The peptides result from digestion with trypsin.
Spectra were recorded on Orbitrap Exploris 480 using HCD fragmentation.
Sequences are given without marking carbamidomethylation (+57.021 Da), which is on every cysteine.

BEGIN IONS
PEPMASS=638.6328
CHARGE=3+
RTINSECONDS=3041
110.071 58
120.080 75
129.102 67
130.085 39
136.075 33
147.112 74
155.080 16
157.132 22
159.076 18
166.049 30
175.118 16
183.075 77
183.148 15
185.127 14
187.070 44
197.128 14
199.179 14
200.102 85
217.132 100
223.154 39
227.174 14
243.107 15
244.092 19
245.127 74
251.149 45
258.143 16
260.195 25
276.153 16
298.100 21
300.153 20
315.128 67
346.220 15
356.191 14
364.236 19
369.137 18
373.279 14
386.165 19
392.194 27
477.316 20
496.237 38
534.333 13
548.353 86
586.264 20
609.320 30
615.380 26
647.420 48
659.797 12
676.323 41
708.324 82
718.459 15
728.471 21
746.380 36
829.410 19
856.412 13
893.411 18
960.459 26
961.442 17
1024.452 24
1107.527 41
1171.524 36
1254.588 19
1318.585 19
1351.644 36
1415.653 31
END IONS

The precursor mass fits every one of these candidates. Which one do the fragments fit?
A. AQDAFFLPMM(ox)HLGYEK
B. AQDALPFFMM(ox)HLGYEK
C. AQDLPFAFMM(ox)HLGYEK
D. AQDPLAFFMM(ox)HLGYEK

Pick B, AQDALPFFMM(ox)HLGYEK. Per candidate, the matched b and y ions number 10 for A, 15 for B, 11 for C and 13 for D.

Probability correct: 95%
Annotation: internal PF-CO at 217.132, b2+ at 200.102, y11++ at 708.324, b2-NH3+ at 183.075, imm(F) at 120.080, y1+ at 147.112, internal PF at 245.127, y1-H2O+ at 129.102, b3+ at 315.128, imm(H) at 110.071, internal HL at 251.149, internal DA at 187.070, y9-CH4SO+ at 1107.527, y11-CH4SO++ at 676.323, internal HL-CO at 223.154, y1-NH3+ at 130.085, y4+ at 496.237, y9+ at 1171.524, y11-CH4SO+ at 1351.644, y6+ at 746.380, imm(Y) at 136.075, y5+ at 609.320, internal PFF at 392.194, y8-CH4SO+ at 960.459, y8+ at 1024.452, internal AL-CO at 157.132, b3-NH3+ at 298.100, y9++ at 586.264, internal DAL at 300.153, b4+ at 386.165, internal QD at 244.092, y10-CH4SO+ at 1254.588, y10+ at 1318.585, y7-CH4SO+ at 829.410, b4-NH3+ at 369.137, internal DA-CO at 159.076, y7+ at 893.411, y2-H2O+ at 258.143, y2+ at 276.153, internal AL at 185.127, y10++ at 659.797